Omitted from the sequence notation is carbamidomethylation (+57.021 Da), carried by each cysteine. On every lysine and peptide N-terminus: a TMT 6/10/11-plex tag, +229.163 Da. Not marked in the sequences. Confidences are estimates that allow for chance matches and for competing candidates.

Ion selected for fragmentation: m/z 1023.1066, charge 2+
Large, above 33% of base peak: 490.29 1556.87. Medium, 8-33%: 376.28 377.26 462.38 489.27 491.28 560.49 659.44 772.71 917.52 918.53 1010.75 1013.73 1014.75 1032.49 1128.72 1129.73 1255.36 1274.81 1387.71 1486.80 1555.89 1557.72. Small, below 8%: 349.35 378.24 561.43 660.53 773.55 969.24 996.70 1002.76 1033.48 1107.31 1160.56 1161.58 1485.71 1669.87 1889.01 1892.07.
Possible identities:
- FIPNTDDQIIVALK (near certain, 99%)
Modifications: only the fixed ones
Formula: C89[13C]8H159N19[15N]2O26
Calculated mass: 2044.1974 Da
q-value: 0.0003
Protein match: Soluble calcium-activated nucleotidase 1 (CANT1, Q8WVQ1)
Residues: 349-362
Protein's organism: Homo sapiens
Residues the ladder does not order: P3-D6
Labelled peaks:
ion	m/z
a1	349.35
y1	376.28
b1	377.26
b1 M+1	378.24
a2	462.38
y2	489.27
b2	490.29
b2 M+1	491.28
y3	560.49
y3 M+1	561.43
y4	659.44
y4 M+1	660.53
y5	772.71
b6	917.52
y7-NH3	996.70
y7	1013.73
b7	1032.49
y8	1128.72
b8	1160.56
b11	1485.71
y12	1555.89
b12	1556.87
b12 M+1	1557.72
b13	1669.87

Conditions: The biological source of the sample is Homo sapiens. Sample conditions: fraction: 18. The digestion used trypsin. Spectra were recorded on Orbitrap Fusion Lumos using CID fragmentation. MS2 resolution: low (0.5 m/z tolerance).